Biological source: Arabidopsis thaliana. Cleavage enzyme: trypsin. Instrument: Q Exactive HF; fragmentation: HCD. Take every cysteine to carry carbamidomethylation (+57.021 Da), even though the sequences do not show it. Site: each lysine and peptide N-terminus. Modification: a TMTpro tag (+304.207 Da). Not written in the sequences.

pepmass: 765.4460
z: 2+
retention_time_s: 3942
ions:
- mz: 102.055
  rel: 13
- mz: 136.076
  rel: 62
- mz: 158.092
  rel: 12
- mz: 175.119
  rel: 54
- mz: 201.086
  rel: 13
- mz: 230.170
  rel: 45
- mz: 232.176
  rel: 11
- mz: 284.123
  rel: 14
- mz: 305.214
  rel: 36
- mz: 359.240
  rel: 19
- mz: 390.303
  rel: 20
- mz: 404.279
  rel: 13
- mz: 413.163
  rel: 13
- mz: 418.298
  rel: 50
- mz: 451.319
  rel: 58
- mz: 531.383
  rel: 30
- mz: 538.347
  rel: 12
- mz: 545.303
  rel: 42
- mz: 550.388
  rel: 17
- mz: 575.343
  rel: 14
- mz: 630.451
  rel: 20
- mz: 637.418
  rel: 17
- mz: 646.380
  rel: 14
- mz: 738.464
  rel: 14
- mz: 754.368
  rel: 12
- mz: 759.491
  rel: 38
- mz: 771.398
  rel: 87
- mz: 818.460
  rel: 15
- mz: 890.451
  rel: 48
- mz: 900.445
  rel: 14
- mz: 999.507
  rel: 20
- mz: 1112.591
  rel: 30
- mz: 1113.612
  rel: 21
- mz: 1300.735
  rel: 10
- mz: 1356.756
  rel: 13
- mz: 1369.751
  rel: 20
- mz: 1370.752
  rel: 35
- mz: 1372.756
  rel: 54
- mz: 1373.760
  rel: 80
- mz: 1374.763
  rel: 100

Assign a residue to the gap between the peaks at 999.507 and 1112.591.
The peaks are 113.084 apart, matching leucine or isoleucine (L/I) with residue mass 113.084.

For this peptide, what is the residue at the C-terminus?
R = arginine.

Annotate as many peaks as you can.
y1	175.119
y3	359.240
y5	545.303
y7	771.398
y8	900.445
y9	999.507
y10	1112.591
b1	418.298
b2	531.383
b3	630.451
b4	759.491
y1-NH3	158.092
y7-NH3	754.368
a1	390.303
PEG internal	284.123
EPEG internal	413.163
E immonium	102.055
intact tag	305.214

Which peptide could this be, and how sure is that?
  LLVEPEGEAIR, 99%

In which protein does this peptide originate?
UDP-glycosyltransferase 76C5 (UGT76C5, Q9FI97), residues 411 to 421; it is shared, with other genes numbering 1.